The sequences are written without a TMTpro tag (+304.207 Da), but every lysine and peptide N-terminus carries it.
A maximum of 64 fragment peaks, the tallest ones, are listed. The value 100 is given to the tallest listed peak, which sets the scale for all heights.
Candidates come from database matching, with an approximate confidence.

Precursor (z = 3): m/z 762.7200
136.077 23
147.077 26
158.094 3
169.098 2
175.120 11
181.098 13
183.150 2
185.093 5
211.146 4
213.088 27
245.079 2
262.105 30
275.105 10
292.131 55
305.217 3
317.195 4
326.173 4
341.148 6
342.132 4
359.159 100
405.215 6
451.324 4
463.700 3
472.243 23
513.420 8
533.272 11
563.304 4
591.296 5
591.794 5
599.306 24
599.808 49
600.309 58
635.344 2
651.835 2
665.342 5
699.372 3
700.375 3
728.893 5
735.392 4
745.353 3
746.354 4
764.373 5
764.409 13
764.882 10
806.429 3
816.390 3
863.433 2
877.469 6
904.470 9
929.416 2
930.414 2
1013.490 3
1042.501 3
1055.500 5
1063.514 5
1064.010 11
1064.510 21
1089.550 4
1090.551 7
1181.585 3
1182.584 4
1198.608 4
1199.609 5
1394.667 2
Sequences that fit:
#1 EEATAAPDPAGRAPDSEAAR: 0.90
Elemental formula: C88[13C]7H153N27[15N]2O36; Error: +7.6 ppm; Intensity explained: 12%; Cleavages seen: 10 of 19; Neutral mass: 2285.138 Da; Residues whose order the peaks leave open: E1-E2, A3-T4, P7-D8, P9-R12, P14-D15, S16-E17
Interpreted peaks:
175.120 y1 +R
317.195 y3 +AA
533.272 y5 +SE
745.353 y7 +PD
816.390 y8 +A
599.306 y12^2
563.304 b2 +EE
735.392 b4 +AT
806.429 b5 +A
877.469 b6 +A
1089.550 b8 +PD
158.094 y1-NH3
305.217 cleaved tag

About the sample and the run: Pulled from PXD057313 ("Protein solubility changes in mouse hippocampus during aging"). The sample originates from Mus musculus. Sample details: run type: fraction series; material: hippocampus; fraction: 9. Digestion was done with trypsin. Mass spectrometer: Orbitrap Exploris 480. Fragmentation method: HCD.